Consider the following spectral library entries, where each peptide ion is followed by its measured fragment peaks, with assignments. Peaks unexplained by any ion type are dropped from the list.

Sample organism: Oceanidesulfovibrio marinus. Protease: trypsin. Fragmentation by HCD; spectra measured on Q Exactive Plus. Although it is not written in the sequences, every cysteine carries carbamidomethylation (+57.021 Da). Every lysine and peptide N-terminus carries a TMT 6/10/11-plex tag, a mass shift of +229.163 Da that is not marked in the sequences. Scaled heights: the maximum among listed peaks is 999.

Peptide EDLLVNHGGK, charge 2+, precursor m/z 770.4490
110.071 | 117 = immonium H
230.170 | 785 = cleaved tag
331.217 | 65 = a1
359.212 | 306 = b1
376.275 | 351 = y1
433.297 | 292 = y2
473.294 | 55 = y3-NH3
474.238 | 999 = b2
490.317 | 857 = y3
533.831 | 74 = y8++
587.323 | 430 = b3
627.376 | 453 = y4
672.416 | 84 = a4
700.407 | 692 = b4
724.393 | 81 = y5-NH3
741.419 | 685 = y5
761.442 | 351 = prec-H2O++
761.937 | 906 = prec-NH3++
799.476 | 530 = b5
840.486 | 385 = y6
913.518 | 291 = b6
953.577 | 218 = y7
1050.576 | 209 = b7
1066.658 | 375 = y8
1107.598 | 78 = b8
1181.678 | 116 = y9
How sure: 99%

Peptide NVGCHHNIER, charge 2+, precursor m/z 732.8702
110.072 | 125 = immonium H
175.119 | 999 = y1
230.170 | 520 = cleaved tag
304.160 | 131 = y2
316.217 | 133 = a1
344.212 | 474 = b1
415.285 | 201 = a2
443.281 | 261 = b2
467.727 | 131 = b6++
500.302 | 102 = b3
524.750 | 441 = b7++
531.287 | 214 = y4
581.290 | 109 = b8++
645.813 | 121 = b9++
660.331 | 144 = b4
668.346 | 167 = y5
723.863 | 137 = prec-H2O++
724.358 | 725 = prec-NH3++
797.391 | 294 = b5
805.405 | 119 = y6
934.449 | 98 = b6
1022.459 | 353 = y8
1121.525 | 142 = y9
1290.619 | 317 = b9
How sure: 99%